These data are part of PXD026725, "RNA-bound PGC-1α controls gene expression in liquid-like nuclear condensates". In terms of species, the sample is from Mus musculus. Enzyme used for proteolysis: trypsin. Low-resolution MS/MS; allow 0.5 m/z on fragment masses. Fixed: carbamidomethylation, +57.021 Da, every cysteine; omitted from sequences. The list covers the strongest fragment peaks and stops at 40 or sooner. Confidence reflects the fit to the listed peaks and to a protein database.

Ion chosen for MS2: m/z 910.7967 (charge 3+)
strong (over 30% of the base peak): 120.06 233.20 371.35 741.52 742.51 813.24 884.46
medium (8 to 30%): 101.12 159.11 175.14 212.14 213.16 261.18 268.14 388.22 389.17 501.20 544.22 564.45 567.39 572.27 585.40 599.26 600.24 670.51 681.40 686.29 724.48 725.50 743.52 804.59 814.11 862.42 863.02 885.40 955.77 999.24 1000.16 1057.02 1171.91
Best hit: FLQTEDSWVPTSPDTGLDPLTVRR
Confidence in the match: highly likely, 90%
Modifications: none | Formula: C121H188N32O40 | Calculated mass: 2729.3661 Da | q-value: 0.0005 | Organism: Mus musculus | Measured neutral mass: 2729.368 Da
Matched peaks: 741.52: y6, 813.24: y15^2, 371.35: y6^2 or b3-H2O, 742.51: y6 M+1, 120.06: imm(F), 233.20: a2, 564.45: y10^2, 724.48: y6-NH3, 175.14: y1, 999.24: y18^2, 1057.02: y19^2, 389.17: b3, 725.50: y6-NH3 M+1, 670.51: y12^2, 862.42: y16^2, 159.11: imm(W), 955.77: y17^2, 261.18: b2, 1171.91: y21^2